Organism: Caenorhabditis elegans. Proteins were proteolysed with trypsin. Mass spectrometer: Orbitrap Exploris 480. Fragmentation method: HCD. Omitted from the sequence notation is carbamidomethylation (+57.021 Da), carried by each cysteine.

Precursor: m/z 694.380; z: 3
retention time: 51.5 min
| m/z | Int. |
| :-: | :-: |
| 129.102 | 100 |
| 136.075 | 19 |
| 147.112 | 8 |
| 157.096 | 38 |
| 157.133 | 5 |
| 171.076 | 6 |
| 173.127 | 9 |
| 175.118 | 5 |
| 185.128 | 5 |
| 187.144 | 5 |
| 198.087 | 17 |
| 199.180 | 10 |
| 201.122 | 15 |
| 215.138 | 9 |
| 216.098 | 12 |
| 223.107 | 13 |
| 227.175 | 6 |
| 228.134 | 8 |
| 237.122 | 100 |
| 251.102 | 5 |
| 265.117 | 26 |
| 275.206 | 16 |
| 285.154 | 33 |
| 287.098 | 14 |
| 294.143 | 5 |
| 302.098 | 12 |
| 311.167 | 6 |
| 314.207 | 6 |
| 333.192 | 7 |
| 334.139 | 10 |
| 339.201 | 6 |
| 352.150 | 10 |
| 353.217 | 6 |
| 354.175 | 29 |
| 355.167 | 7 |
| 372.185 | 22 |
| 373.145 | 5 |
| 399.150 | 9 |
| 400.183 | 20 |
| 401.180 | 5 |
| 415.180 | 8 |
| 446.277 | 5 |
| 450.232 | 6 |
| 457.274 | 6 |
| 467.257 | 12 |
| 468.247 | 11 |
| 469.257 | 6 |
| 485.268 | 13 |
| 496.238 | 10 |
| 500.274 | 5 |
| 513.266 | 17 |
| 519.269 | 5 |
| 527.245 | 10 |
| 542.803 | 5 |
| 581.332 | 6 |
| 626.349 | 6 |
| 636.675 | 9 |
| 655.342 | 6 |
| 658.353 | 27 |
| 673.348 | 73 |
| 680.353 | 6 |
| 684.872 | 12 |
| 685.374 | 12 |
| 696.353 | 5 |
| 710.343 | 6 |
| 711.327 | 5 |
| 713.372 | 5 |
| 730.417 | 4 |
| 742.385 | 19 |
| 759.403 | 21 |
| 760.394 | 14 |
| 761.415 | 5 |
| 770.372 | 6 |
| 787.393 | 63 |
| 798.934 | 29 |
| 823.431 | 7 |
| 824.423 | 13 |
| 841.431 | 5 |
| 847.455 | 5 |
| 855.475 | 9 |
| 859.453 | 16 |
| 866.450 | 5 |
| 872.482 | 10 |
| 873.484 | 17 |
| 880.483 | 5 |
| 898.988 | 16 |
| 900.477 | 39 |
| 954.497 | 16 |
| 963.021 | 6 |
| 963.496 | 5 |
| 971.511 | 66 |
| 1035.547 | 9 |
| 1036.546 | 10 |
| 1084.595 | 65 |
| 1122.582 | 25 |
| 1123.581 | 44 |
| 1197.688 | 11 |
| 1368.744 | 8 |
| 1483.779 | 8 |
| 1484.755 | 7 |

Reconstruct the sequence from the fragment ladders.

Converting the precursor at m/z 694.380 (3+) to neutral mass gives 2080.118 Da.

y fragments, read from the C-terminus, starting with one water and one proton (19.018):
y1 147.112: +128.094 = K
y2 275.206: +128.094 = K
y4 519.269: +244.063 = a gap that fits D + E (order open)
y6 673.348: +154.079 = a gap that fits G + P (order open)
y7 787.393: +114.045 = N
y8 900.477: +113.084 = L/I
y9 971.511: +71.034 = A
y10 1084.595: +113.084 = L/I
y11 1197.688: +113.093 = L/I
y13 1368.744: +171.056 = a gap that fits G + N (order open)
y14 1483.779: +115.035 = D
The last y ion falls 597.35 short of MH+, which corresponds to an unassigned stretch

We read the b series from the N-terminus, starting from a proton (1.007):
b ion 157.096: +156.089 = a gap that fits R, or G + V (order open)
b ion 285.154: +128.058 = Q
b ion 372.185: +87.031 = S
b ion 485.268: +113.083 = L/I
b ion 713.372: +228.104 = a gap that fits D + L/I, or E + V, or M + P, or N + N (order open)

Joining the ladders at b 485.268 and y 1483.779: 113.09 = L/I

Combined: <156.089>QSLLD<171.056>LLALN<154.079><244.063>KK. These steps give only the mass of each gap. Mass does not tell L from I, so L stands for either.

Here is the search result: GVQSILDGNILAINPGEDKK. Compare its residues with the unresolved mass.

156.089: GV, 156.090 by calculation
171.056: GN, 171.064 by calculation
154.079: PG, 154.074 by calculation
244.063: ED, 244.070 by calculation
Whole peptide: calculated 2080.116 Da, measured 2080.118.

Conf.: 99%
Ions assigned:
129.102: a2+
147.112: y1+
157.096: b2+
157.133: int LA-CO
173.127: int SI-CO
185.128: int LA
198.087: int QS-H2O
199.180: int IL-CO
201.122: int SI
216.098: int QS
227.175: int IL
228.134: int VQ
275.206: y2+
285.154: b3+
287.098: int DGN
302.098: int GED
314.207: int SIL
354.175: b4-H2O+
355.167: b4-NH3+
372.185: b4+
399.150: int PGED
400.183: int LDGN
457.274: a5+
467.257: b5-H2O+
468.247: b5-NH3+
485.268: b5+
519.269: y4+
527.245: int PGEDK
542.803: y10++
581.332: b6-NH3+
655.342: y6-H2O+
673.348: y6+
684.872: y13++
685.374: y13++ isotope
696.353: b7-NH3+
713.372: b7+
742.385: y14++
770.372: y7-NH3+
787.393: y7+
798.934: y15++
855.475: y16++
866.450: b9-H2O+
898.988: y17++
900.477: y8+
954.497: y9-NH3+
963.021: y18++
971.511: y9+
1084.595: y10+
1197.688: y11+
1368.744: y13+
1483.779: y14+